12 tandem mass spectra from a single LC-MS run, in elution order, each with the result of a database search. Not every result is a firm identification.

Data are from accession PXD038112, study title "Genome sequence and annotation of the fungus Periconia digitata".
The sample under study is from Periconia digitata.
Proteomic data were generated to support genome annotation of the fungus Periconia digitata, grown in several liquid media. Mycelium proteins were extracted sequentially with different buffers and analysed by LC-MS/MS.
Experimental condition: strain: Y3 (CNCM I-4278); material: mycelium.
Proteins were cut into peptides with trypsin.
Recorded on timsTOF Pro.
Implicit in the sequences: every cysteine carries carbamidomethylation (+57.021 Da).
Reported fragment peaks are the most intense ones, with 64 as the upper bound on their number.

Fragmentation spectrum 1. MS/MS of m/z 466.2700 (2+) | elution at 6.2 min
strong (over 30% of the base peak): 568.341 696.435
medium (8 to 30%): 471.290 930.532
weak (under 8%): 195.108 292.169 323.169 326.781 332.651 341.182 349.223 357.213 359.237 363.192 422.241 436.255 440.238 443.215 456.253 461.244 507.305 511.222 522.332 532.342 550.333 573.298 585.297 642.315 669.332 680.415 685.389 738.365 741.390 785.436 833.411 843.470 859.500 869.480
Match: no confident match

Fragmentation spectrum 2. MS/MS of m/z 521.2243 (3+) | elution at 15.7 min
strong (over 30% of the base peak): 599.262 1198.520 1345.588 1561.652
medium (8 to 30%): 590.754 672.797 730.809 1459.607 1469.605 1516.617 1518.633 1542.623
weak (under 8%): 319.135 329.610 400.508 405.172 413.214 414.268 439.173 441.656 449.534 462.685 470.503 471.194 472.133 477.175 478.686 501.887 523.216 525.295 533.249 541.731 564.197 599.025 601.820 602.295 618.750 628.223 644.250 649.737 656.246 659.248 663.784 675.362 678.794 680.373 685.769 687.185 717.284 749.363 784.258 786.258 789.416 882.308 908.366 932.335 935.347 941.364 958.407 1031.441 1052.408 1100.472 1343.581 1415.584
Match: unidentified

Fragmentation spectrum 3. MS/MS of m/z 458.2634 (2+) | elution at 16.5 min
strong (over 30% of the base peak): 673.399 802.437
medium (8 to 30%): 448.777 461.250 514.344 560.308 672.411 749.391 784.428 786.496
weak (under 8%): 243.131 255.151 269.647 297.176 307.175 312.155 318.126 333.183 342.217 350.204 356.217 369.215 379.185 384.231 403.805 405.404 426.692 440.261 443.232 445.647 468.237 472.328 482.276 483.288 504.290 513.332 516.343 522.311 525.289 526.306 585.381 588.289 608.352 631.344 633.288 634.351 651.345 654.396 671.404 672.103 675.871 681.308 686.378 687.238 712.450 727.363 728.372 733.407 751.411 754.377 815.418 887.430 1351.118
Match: LELVQASR
Confidence in the match: fairly high, 90%
Could also be: none
Monoisotopic mass: 914.5185 Da; Share of listed intensity explained: 43%; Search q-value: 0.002; Source protein: UBX domain-containing protein (PDIGIT_LOCUS14649, A0A9W4XZ62)
Assignments: b2 at 243.131, y3 at 333.183, b3 at 356.217, y4-H2O at 443.232, y4 at 461.250, y5 at 560.308, y6 at 673.399, y7-H2O at 784.428, y7 at 802.437

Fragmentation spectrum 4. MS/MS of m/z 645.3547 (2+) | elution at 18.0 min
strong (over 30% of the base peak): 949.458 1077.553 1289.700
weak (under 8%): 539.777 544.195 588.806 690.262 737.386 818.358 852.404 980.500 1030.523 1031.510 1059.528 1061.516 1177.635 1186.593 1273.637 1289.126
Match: unidentified

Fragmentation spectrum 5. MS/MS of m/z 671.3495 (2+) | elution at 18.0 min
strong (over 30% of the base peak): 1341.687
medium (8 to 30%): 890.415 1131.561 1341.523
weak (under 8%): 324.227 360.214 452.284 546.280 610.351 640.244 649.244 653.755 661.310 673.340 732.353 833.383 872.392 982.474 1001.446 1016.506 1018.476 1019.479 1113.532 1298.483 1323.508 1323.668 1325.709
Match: no reliable match

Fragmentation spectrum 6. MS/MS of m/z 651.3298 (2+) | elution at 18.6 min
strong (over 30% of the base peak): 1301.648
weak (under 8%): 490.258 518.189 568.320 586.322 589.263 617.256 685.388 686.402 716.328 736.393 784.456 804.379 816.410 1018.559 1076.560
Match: no confident match

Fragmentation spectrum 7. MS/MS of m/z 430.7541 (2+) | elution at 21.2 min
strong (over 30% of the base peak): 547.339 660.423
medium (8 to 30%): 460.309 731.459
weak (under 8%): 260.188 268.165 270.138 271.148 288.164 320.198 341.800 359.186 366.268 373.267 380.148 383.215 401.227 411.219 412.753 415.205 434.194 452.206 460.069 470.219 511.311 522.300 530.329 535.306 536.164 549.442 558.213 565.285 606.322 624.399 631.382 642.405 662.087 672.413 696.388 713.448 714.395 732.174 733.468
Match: EAISSIIK
Confidence in the match: fairly high, 95%
Could also be: none
Monoisotopic mass: 859.5015 Da; Share of listed intensity explained: 72%; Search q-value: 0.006; Source protein: Probable beta-glucosidase btgE (PDIGIT_LOCUS2107, A0A9W4U4W0)
Assignments: AISS internal at 359.186, y4 at 460.309, b5-H2O at 470.219, y5 at 547.339, y6 at 660.423, b7-H2O at 696.388, y7-H2O at 713.448, b7 at 714.395, y7 at 731.459

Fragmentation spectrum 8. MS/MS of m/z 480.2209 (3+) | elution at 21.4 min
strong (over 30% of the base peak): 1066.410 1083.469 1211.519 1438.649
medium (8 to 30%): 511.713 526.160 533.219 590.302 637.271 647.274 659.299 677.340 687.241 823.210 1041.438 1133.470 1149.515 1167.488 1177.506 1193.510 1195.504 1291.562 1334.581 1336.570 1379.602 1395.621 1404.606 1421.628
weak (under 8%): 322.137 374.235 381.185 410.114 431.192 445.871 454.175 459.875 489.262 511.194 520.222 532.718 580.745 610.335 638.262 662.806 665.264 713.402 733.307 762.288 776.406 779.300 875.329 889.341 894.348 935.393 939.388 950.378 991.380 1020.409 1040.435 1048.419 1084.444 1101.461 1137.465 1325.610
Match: no confident match

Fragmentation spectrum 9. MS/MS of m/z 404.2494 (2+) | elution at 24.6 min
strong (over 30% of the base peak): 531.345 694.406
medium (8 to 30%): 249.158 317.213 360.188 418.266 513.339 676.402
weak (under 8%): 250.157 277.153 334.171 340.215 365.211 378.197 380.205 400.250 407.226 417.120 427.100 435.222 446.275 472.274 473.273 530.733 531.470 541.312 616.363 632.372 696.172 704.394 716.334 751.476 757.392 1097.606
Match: LYLTIGK
Confidence in the match: fairly high, 90%
Could also be: none
Monoisotopic mass: 806.4902 Da; Share of listed intensity explained: 90%; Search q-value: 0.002; Source protein: uracil phosphoribosyltransferase (PDIGIT_LOCUS14138, A0A9W4URR6)
Assignments: a2 at 249.158, b2 at 277.153, y3 at 317.213, YLT-H2O internal at 360.188, YLT internal at 378.197, y4-H2O at 400.250, y4 at 418.266, b4-H2O at 473.273, y5-H2O at 513.339, y5 at 531.345, y6-H2O at 676.402, y6 at 694.406

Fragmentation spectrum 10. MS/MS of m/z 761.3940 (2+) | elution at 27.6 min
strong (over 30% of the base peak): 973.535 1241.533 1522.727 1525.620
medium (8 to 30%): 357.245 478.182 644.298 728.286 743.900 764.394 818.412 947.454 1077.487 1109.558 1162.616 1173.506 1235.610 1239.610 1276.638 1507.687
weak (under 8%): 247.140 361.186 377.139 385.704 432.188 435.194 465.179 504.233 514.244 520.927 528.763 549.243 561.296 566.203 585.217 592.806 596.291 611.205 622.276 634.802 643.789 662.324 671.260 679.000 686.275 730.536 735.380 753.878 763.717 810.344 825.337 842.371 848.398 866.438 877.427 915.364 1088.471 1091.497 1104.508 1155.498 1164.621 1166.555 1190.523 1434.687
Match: unknown

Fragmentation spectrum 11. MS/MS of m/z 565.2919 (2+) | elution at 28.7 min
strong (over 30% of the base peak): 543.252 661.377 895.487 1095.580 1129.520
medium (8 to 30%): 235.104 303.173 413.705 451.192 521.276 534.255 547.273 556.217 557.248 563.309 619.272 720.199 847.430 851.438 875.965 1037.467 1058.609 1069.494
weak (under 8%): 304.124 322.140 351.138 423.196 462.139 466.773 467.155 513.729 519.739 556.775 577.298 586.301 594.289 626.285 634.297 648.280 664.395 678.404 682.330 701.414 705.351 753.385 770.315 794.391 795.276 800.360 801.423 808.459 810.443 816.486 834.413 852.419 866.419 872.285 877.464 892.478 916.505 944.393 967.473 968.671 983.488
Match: SFSFLAGTATK
Confidence in the match: very low, 35%
Could also be: other (medium, 65%)
Assignments: b2 at 235.104, b3-H2O at 304.124, b3 at 322.140, b4-H2O at 451.192, p-NH3²⁺ at 556.775, y7 at 661.377, y8 at 808.459, y9-H2O at 877.464, y9 at 895.487, b10 at 983.488

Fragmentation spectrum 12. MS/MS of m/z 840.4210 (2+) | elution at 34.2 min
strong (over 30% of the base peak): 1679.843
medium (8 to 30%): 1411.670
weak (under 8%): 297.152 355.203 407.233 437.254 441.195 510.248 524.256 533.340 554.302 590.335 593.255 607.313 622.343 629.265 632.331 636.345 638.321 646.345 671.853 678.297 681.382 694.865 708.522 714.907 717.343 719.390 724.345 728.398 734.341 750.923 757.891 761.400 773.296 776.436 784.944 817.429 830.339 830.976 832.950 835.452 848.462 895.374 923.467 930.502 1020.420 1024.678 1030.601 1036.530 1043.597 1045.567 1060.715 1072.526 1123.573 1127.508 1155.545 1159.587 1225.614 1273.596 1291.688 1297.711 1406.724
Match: GVIHFFDPSAVSFEK
Confidence in the match: very low, 25%
Could also be: other (medium, 75%)
Assignments: b4 at 407.233, y4 at 510.248, b5 at 554.302, y11 at 1273.596, p at 1679.843